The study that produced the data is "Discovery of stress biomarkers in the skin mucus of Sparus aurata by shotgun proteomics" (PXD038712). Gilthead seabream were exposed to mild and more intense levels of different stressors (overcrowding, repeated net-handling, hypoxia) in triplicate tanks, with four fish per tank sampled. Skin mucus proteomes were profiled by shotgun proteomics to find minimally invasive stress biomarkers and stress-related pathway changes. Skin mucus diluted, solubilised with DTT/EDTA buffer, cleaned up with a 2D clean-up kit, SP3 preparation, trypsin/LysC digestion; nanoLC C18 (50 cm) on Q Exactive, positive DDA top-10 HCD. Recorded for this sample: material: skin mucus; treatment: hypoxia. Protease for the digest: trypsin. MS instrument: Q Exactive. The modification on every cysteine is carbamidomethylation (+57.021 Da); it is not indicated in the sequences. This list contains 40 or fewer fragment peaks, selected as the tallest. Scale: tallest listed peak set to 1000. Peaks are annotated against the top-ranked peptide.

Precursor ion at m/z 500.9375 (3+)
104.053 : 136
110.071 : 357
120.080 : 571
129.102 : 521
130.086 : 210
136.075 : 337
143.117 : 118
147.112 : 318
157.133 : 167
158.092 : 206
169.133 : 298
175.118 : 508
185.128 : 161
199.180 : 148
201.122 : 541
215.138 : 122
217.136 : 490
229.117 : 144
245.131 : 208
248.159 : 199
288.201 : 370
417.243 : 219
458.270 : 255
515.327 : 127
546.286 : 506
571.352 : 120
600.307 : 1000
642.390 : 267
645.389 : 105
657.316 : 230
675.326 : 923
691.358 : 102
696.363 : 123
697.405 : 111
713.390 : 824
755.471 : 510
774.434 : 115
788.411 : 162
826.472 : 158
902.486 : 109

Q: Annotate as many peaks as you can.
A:
- 175.12: y1
- 288.20: y2
- 417.24: y3
- 546.29: y4
- 675.33: y5
- 788.41: y6
- 600.31: b5
- 713.39: b6
- 826.47: b7
- 158.09: y1-17
- 657.32: y5-18
- 696.36: b6-17
- 201.12: int(ID-28)
- 229.12: int(ID)

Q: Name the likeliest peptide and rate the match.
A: NTRIDLLEEELR [0.99]
Probable second peptide in the scan: IMLALPSVR (2+, m/z 500.30): b2 245.13, y4 458.27, y5 571.35, y6 642.39, y7 755.47